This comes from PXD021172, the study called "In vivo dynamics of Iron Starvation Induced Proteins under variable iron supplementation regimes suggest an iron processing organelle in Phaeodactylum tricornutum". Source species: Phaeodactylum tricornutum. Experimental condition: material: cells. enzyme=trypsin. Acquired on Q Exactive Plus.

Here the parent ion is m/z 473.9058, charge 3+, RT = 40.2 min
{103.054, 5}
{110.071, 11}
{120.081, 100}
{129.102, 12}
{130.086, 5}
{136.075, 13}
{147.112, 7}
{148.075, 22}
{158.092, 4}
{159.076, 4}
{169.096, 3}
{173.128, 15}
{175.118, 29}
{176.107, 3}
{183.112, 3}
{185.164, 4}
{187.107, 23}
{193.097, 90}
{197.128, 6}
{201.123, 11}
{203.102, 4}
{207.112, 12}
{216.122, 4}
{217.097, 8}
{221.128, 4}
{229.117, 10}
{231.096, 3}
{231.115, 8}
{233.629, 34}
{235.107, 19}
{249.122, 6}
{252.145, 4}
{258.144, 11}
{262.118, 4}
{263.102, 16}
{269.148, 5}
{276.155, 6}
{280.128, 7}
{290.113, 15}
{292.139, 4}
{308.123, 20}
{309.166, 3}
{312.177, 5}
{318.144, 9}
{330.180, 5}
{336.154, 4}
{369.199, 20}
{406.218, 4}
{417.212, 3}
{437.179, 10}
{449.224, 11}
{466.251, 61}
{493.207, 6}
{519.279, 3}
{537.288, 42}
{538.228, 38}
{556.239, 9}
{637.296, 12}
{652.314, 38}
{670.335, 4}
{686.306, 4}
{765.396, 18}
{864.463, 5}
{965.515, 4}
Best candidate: (cam)-YSFTVIDAPGHR - medium
Marked peaks: 175.12 [y1]; 312.18 [y2]; 369.20 [y3]; 466.25 [y4]; 233.63 [y4(2+)]; 537.29 [y5]; 269.15 [y5(2+)]; 652.31 [y6]; 765.40 [y7]; 864.46 [y8]; 965.52 [y9]; 308.12 [b2]; 556.24 [b4]; 158.09 [y1-17]; 449.22 [y4-17]; 318.14 [y6-17(2+)]; 290.11 [b2-18]; 437.18 [b3-18]; 538.23 [b4-18]; 637.30 [b5-18]; 193.10 [a1]; 280.13 [a2]; 169.10 [int. AP]; 173.13 [int. TV-28]; 183.11 [int. TV-18]; 201.12 [int. TV]; 207.11 [int. SF-28]; 217.10 [int. SF-18]; 221.13 [int. FT-28]; 229.12 [int. ID]; 235.11 [int. SF]; 249.12 [int. FT]; 292.14 [int. PGH]; 336.15 [int. SFT]; 110.07 [immonium H]; 120.08 [immonium F]; 136.08 [immonium Y]